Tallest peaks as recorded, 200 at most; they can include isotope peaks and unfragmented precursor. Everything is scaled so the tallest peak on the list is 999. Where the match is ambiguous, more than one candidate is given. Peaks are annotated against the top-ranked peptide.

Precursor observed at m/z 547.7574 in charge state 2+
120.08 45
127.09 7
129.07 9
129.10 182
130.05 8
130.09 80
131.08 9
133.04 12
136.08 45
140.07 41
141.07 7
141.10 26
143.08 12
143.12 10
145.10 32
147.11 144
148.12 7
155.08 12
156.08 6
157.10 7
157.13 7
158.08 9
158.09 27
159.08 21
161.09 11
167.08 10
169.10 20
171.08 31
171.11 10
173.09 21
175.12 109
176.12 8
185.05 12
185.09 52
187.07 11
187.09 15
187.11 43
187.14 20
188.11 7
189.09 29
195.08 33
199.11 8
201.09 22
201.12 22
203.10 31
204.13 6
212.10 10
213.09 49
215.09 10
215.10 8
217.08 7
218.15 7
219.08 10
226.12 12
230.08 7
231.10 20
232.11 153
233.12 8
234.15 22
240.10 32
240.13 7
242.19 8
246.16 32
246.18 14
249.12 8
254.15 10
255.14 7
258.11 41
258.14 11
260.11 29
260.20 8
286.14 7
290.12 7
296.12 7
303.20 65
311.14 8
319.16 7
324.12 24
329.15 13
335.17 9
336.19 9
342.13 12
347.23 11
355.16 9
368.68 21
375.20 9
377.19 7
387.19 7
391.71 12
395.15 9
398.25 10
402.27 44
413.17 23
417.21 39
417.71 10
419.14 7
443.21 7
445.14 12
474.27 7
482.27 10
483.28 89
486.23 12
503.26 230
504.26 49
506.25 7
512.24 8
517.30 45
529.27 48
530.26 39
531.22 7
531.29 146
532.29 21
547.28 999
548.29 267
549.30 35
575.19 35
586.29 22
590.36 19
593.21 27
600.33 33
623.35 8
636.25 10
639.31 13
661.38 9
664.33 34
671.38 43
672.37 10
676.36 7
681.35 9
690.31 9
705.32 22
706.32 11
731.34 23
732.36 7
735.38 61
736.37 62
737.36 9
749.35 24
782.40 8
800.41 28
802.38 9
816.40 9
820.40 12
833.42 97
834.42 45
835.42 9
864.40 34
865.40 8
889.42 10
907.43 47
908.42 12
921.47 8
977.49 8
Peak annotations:
  147.11 y1+ +K
  246.18 y2+ +V
  303.20 y3+ +G
  402.27 y4+ +V
  517.30 y5+ +D
  664.33 y6+ +M[Oxidation]
  735.38 y7+ +A
  864.40 y8+ +E
  231.10 b2+ +ET
  129.10 y1-H2O+
  130.09 y1-NH3+
  600.33 y6-CH4SO+
  671.38 y7-CH4SO+
  213.09 b2-H2O+
  342.13 b3-H2O+
  413.17 b4-H2O+
  203.10 a2+
  148.12 y1+ iso1
  865.40 y8+ iso1
ID: ETEAM[Oxidation]DVGVK - 99%
PTMs: oxidation on M5
Calculated monoisotopic mass: 1093.4961 Da
Residues whose order the peaks leave open: E1-T2

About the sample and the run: Sample: Arabidopsis thaliana. The sample: strain: Col-0; genotype: wild type; material: seedlings (cotyledons); treatment: lincomycin; time: 6 days after sowing; extract: soluble protein fraction. enzyme=trypsin. Instrument: Q Exactive.